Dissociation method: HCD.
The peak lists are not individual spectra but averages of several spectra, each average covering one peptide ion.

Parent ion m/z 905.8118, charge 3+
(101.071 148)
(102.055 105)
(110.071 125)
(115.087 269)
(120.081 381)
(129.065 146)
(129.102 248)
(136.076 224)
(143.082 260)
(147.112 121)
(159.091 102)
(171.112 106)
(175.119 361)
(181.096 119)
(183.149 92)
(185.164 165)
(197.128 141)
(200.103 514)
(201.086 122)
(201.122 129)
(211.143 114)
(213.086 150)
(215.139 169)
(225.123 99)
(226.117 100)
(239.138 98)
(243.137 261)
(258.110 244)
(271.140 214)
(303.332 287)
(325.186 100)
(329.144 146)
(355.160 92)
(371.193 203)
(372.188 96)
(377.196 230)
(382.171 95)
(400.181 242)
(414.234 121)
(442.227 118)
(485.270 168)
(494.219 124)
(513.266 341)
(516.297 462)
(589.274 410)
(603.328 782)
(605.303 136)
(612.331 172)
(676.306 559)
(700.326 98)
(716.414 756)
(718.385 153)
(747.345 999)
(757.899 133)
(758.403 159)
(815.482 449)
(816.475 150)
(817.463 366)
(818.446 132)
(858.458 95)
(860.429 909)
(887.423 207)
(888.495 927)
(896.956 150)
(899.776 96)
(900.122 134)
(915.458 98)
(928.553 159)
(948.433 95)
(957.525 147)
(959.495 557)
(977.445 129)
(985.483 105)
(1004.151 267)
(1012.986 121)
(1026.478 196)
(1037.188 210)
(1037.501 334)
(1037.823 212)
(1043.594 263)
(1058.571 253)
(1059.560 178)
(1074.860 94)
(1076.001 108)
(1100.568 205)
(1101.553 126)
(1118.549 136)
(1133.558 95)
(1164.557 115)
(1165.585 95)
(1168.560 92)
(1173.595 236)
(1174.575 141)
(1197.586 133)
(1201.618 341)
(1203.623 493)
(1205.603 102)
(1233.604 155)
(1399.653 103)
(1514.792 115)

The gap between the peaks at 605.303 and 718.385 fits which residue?
The peaks are 113.082 apart, matching leucine or isoleucine (L/I) with residue mass 113.084.

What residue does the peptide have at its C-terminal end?
It is arginine (R).

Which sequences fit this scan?
GLRYDIVAPDTPTIC(+57.02)DLVLSPMLR
Estimated probability: 0.99

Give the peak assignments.
| m/z | ion |
|---|---|
| 175.119 | y1 |
| 516.297 | y4 |
| 603.328 | y5 |
| 716.414 | y6 |
| 815.482 | y7 |
| 928.553 | y8 |
| 1043.594 | y9 |
| 1203.623 | y10 |
| 1514.792 | y13 |
| 757.899 | y13^2+ |
| 171.112 | b2 |
| 605.303 | b5 |
| 718.385 | b6 |
| 817.463 | b7 |
| 888.495 | b8 |
| 1100.568 | b10 |
| 1201.618 | b11 |
| 1205.603 | b22-18^2+ |
| 900.122 | parent-17^3+ |
| 700.326 | internal-PTIC(+57.02)DL |
| 136.076 | imm. Y |
| 758.403 | y13^2+ isotope |
| 816.475 | y7 isotope |